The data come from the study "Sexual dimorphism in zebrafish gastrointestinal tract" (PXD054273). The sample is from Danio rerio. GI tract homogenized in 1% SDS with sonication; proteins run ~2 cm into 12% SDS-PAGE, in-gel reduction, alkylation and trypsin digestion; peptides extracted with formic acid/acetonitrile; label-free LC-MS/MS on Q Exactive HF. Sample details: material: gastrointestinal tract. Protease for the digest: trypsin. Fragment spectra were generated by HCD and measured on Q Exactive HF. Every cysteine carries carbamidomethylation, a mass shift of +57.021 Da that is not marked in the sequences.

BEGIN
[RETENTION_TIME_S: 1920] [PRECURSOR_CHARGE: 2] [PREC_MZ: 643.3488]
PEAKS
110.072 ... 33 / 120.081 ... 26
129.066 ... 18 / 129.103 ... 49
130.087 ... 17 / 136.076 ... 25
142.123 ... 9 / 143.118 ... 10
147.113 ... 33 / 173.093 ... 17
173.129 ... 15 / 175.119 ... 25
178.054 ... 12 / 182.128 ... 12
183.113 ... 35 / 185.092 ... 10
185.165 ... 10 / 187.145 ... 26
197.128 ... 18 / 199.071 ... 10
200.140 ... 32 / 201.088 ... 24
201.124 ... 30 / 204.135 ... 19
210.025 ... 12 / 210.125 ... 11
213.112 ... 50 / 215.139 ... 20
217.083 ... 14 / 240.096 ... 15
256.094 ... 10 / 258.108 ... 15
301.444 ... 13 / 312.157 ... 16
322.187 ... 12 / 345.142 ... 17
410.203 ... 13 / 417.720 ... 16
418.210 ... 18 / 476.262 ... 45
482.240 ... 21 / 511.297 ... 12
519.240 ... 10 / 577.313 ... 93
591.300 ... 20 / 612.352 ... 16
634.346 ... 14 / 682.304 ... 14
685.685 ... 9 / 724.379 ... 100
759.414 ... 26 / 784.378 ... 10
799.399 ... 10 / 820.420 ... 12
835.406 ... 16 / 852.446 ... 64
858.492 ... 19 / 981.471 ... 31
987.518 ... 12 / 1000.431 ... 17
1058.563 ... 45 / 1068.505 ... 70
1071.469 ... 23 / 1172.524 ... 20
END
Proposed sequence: QVAEVFTGHLGK
Confidence: confident
Other candidates: nothing close
Modified residues: none; Precursor mass error: +0.3 ppm; Cleavages seen: 8 of 11; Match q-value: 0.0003; From protein: ATP synthase subunit beta (atp5f1b, A8WGC6); Protein positions: 458-469; Protein's organism: Danio rerio; Peptide ends: one end was not made by the enzyme
Fragment ions: 147.113 y1 | 204.135 y2 | 511.297 y5 | 612.352 y6 | 759.414 y7 | 858.492 y8 | 987.518 y9 | 1058.563 y10 | 129.103 y1-H2O | 130.087 y1-NH3 | 210.125 b2-H2O | 410.203 b4-H2O | 200.140 a2 | 634.346 precursor-H2O^2 | 110.072 immonium H | 120.081 immonium F